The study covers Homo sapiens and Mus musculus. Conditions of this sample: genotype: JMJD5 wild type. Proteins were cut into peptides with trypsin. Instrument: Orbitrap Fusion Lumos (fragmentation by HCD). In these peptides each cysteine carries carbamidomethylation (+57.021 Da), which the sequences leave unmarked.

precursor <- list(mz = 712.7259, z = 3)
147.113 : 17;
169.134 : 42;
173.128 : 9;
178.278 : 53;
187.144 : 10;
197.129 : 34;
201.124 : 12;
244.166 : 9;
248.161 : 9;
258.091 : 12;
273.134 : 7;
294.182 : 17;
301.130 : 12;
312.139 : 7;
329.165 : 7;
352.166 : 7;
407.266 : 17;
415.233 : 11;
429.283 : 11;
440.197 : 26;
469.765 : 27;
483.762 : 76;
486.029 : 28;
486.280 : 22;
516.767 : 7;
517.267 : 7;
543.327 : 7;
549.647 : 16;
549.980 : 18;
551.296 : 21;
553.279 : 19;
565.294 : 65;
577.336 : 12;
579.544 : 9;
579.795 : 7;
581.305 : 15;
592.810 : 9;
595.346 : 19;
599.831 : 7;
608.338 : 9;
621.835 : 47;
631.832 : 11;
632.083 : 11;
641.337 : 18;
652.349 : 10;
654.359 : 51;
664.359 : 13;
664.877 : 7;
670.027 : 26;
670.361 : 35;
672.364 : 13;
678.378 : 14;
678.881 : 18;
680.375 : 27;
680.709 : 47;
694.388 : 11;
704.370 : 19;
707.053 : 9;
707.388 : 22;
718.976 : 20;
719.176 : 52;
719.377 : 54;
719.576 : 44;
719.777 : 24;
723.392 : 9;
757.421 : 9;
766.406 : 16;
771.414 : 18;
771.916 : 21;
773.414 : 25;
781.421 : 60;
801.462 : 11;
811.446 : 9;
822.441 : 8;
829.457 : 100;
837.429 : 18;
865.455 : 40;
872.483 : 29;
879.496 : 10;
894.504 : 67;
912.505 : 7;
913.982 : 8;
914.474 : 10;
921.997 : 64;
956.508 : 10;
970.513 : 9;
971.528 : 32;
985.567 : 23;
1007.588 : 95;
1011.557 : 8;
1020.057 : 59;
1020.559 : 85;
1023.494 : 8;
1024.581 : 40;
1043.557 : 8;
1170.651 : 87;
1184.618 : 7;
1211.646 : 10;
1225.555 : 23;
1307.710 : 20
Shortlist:
- PPVISTPHHYLISIYRDK [firm]
Chemical formula: C100H154N26O26; Theoretical neutral mass: 2135.1528 Da; Precursor error: +1.5 ppm; Cleavages seen: 13 of 17; Neutral mass: 2135.156 Da; Specificity: one end was not made by the enzyme; Residues whose order the peaks leave open: S5-T6, P7-H8, Y15-D17
Peaks accounted for:
147.113 → y(1)+
169.134 → PV-CO internal
173.128 → IS-CO internal
197.129 → PV internal
201.124 → IS internal
273.134 → HY-CO internal
294.182 → b(3)+
301.130 → HY internal
407.266 → b(4)+
415.233 → b(8)++
483.762 → b(9)++
565.294 → b(10)++
577.336 → b(6)-H2O+
581.305 → y(4)+
595.346 → b(6)+
621.835 → b(11)++
654.359 → y(10)++
678.378 → b(12)++
678.881 → b(12)++ isotope
680.375 → y(17)+++
680.709 → y(17)+++ isotope
694.388 → y(5)+
707.053 → precursor-NH3+++
707.388 → precursor-NH3+++ isotope
771.414 → y(12)++
771.916 → y(12)++ isotope
781.421 → y(6)+
801.462 → a(8)+
811.446 → b(8)-H2O+
829.457 → b(8)+
865.455 → y(14)++
894.504 → y(7)+
921.997 → y(15)++
971.528 → y(16)++
1007.588 → y(8)+
1020.057 → y(17)++
1020.559 → y(17)++ isotope
1170.651 → y(9)+
1307.710 → y(10)+